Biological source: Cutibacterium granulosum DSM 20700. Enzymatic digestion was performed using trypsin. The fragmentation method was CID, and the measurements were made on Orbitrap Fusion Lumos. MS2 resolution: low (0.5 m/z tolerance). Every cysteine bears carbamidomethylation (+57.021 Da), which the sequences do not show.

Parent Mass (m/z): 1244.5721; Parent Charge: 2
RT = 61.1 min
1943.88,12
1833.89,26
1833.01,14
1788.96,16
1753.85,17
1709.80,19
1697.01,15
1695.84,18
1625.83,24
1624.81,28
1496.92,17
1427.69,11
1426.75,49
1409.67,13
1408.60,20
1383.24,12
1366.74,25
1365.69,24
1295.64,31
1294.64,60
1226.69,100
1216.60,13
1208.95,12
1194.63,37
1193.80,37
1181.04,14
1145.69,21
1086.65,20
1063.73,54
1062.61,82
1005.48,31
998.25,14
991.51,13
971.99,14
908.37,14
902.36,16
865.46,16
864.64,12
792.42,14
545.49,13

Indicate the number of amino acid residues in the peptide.
It contains 21 residues.

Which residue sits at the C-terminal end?
Arginine (R)

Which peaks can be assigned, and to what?
y5 (545.49); y8 (908.37); y9 (1005.48); y10 (1062.61); y11 (1193.80); y12 (1294.64); y13 (1365.69); y14 (1496.92); y15 (1624.81); y16 (1753.85); b6 (864.64); b11 (1426.75); b14 (1709.80); b16 (1943.88); b11-H2O (1408.60); y10 13C (1063.73); y13 13C (1366.74); b11 13C (1427.69); y15 13C (1625.83)

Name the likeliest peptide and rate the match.
KWQEYEQMATMGPESFAIDAR
How sure: confident

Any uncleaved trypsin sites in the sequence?
Yes; the enzyme missed 1, after K1.

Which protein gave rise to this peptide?
Pyruvate-flavodoxin oxidoreductase (L860_08700, A0A9X5R0A4), residues 1168 to 1188; it is shared, with other genes numbering 1.

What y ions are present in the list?
y5, y8, y9, y10, y11, y12, y13, y14, y15 and y16.

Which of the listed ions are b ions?
b6, b11, b14 and b16.